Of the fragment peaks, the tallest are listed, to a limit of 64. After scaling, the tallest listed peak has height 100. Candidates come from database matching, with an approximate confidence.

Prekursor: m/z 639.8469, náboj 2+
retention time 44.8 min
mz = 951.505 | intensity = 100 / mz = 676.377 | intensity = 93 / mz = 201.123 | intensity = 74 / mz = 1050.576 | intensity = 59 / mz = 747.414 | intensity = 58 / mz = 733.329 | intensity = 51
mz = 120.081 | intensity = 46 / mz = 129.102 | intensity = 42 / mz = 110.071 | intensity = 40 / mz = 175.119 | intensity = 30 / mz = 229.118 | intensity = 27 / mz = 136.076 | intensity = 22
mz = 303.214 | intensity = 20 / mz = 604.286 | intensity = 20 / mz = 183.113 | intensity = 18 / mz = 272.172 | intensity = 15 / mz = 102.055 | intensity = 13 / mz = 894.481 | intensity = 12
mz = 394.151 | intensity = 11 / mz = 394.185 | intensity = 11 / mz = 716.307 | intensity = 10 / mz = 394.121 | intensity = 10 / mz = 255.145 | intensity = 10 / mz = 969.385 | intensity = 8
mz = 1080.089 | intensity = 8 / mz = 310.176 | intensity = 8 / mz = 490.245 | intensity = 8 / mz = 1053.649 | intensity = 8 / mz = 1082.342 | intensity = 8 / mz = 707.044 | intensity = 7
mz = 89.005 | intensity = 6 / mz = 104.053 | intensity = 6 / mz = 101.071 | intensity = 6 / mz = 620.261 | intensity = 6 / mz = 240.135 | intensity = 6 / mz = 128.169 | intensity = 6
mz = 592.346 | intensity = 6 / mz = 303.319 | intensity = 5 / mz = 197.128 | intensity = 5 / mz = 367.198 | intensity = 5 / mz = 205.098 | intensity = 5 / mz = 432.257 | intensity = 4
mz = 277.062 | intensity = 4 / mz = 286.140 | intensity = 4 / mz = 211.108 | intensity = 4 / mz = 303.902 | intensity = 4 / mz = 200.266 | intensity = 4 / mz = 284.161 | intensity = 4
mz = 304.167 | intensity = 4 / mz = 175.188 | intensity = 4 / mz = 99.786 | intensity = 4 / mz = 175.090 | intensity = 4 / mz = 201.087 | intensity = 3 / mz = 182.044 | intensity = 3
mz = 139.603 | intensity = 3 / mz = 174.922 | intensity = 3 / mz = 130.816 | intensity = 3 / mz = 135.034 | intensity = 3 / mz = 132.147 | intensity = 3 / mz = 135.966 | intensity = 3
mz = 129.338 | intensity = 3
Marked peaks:
- y1 +R, 175.119
- y2 +K, 303.214
- y3 +E, 432.257
- y5 +PF, 676.377
- y6 +A, 747.414
- y7 +F, 894.481
- y8 +G, 951.505
- y9 +V, 1050.576
- b2 +EV, 229.118
- b2-H2O, 211.108
- b3-H2O, 310.176
- b4-H2O, 367.198
- a1, 102.055
- a2, 201.123
- internal-GF, 205.098
- internal-VGF, 304.167
- imm. F, 120.081
What it could be:
* EVVGFAPFEKR - 99%
Modifications: none
Precursor error: +1.9 ppm
Matched intensity: 57%
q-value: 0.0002
Species: Schistosoma mansoni
Observed mass: 1277.679 Da
Order not fixed by the main ion series: E1-V2, P7-F8

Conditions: Sample source (organism): Schistosoma mansoni. Experimental condition: material: esophageal fragment; time: adult, 45 days after mouse infection. Cleavage enzyme: trypsin.